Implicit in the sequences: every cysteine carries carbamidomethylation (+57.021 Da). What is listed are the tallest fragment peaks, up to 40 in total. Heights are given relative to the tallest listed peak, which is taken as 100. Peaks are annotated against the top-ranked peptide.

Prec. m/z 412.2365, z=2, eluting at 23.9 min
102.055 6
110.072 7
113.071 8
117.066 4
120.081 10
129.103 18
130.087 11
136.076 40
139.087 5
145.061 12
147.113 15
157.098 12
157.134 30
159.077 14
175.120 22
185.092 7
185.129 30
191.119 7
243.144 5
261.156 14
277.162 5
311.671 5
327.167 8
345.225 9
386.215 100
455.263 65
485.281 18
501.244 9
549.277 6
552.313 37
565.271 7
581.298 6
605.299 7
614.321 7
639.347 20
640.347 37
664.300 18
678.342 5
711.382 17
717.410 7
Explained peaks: 129.103 [y(1)-H2O] | 130.087 [y(1)-NH3] | 147.113 [y(1)] | 157.134 [a(2)] | 185.129 [b(2)] | 243.144 [y(2)-H2O] | 261.156 [y(2)] | 455.263 [y(4)] | 552.313 [y(5)] | 639.347 [y(6)]
Best hit: IASPPPNK [almost certain, 99%]
Modified residues: none
Molecular formula: C37H62N10O11
Mass error: -1.8 ppm
Bond coverage: 5 of 7
Stretches of unproven order: I1-A2

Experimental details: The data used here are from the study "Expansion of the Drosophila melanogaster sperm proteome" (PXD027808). The sample originates from Drosophila melanogaster. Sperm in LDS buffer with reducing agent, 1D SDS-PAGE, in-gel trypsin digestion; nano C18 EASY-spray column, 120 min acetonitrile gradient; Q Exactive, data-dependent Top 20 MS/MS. Experimental condition: strain: w1118; material: sperm from seminal vesicles; time: 7 days old; medium: cornmeal medium. Peptides were produced with trypsin as the protease. The data come from Q Exactive.